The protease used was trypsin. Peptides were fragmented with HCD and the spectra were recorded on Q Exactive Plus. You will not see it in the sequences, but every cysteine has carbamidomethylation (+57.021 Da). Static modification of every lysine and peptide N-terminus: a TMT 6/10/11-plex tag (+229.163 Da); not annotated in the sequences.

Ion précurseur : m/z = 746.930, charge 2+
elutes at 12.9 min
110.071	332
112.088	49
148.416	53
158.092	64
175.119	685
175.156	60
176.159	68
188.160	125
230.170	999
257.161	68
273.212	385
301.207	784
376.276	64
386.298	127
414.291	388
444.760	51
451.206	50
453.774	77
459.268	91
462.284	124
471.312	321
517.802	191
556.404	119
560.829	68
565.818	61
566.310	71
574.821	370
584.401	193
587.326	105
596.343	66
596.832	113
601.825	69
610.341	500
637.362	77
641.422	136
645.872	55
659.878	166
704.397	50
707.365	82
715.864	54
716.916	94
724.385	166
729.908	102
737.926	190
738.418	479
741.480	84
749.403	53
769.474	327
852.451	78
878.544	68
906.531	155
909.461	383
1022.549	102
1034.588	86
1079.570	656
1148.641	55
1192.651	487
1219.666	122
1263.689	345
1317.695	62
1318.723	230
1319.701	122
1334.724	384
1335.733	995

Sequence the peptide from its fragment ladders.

Precursor m/z 746.930 at 2+ works out to 1491.845 Da neutral mass.

In the y series, reading runs from the C-terminus and begins at water plus a proton (19.018):
y1 175.119: +156.101 = R
y? 459.268: +284.149 = a mass that would fit Q + R
y? 587.326: +128.058 = Q
y? 724.385: +137.059 = H
y? 852.451: +128.066 = Q
y? 909.461: +57.010 = G
y? 1022.549: +113.088 = L/I
y? 1079.570: +57.021 = G
y? 1192.651: +113.081 = L/I
Last y ion to whole peptide (MH+): 300.20 = A with the terminal +229.16

Stepping through the b ions from the N-terminus, beginning from a proton (1.007):
b1 301.207: +300.200 = A with the terminal +229.16
b2 414.291: +113.084 = L/I
b3 471.312: +57.021 = G
b4 584.401: +113.089 = L/I
b5 641.422: +57.021 = G
b6 769.474: +128.052 = Q
b7 906.531: +137.057 = H
b8 1034.588: +128.057 = Q
b9 1148.641: +114.053 = N
b10 1219.666: +71.025 = A
b11 1318.723: +99.057 = V
From the last b ion to the whole peptide (MH+, less water): 156.12 = R

For the matched peptide, ALGLGQHQNAVR, the calculated mass is 1491.847 Da. Note that the steps do not separate L from I.

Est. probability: 99%
Peak assignments:
H immonium 110.071
R-17 immonium 112.088
y1-17 158.092
y1 175.119
cleaved tag 230.170
y2-17 257.161
a1 273.212
b1 301.207
a2 386.298
b2 414.291
b7-18(2+) 444.760
internal GQHQ 451.206
b7(2+) 453.774
y4 459.268
b3 471.312
b8(2+) 517.802
a4 556.404
b9-18(2+) 565.818
b9-17(2+) 566.310
b9(2+) 574.821
b4 584.401
y5 587.326
y11(2+) 596.832
b10-17(2+) 601.825
b10(2+) 610.341
b5 641.422
b11(2+) 659.878
y6-17 707.365
y6 724.385
precursor-18(2+) 737.926
precursor-17(2+) 738.418
a6 741.480
b6 769.474
y7 852.451
a7 878.544
b7 906.531
y8 909.461
y9 1022.549
b8 1034.588
y10 1079.570
b9 1148.641
y11 1192.651
b10 1219.666
b11 1318.723